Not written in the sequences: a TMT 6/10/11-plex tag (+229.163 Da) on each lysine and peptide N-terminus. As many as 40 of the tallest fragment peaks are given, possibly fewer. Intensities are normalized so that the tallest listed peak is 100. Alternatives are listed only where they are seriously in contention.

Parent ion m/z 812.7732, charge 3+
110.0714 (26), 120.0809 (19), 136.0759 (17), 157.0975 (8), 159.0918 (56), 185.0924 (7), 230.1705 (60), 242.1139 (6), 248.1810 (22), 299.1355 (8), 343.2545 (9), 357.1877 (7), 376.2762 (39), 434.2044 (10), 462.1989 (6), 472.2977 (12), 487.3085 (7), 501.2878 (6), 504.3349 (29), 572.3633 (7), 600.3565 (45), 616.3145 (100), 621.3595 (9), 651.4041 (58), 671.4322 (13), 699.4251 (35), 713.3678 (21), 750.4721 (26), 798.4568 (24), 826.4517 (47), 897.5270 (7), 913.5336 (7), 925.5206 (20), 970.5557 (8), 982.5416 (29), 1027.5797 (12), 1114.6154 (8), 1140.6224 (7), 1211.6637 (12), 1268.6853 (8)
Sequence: PSSDPIVGWGPSGGYVFQK
Certainty: confident
Mods: only the fixed ones; Precursor error: +3.6 ppm; Explained intensity: 77%; From protein: Methylenetetrahydrofolate reductase (NADPH) (MTHFR, P42898); Position in protein: 492-510; Taxon: Homo sapiens
Fragment ions:
ion	m/z
imm(F)	120.0809
imm(Y)	136.0759
internal-VG	157.0975
imm(W)	159.0918
internal-PS	185.0924
intact tag	230.1705
internal-GPS	242.1139
internal-GPSG	299.1355
y1	376.2762
internal-PSGGY	462.1989
y2-NH3	487.3085
b3	501.2878
y2	504.3349
b4	616.3145
y3	651.4041
b5	713.3678
y4	750.4721
a6	798.4568
b6	826.4517
a7	897.5270
y5	913.5336
b7	925.5206
y6	970.5557
b8	982.5416
y7	1027.5797
y8	1114.6154
y9	1211.6637
y10	1268.6853

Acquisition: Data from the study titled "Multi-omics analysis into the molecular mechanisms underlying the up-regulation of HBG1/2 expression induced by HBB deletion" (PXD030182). The sample was sourced from Homo sapiens. The sample: strain: HUDEP2; material: cells; mixed conditions: wild type and HBB knockout. Proteolysis: trypsin. Fragment spectra were generated by HCD and measured on LTQ Orbitrap.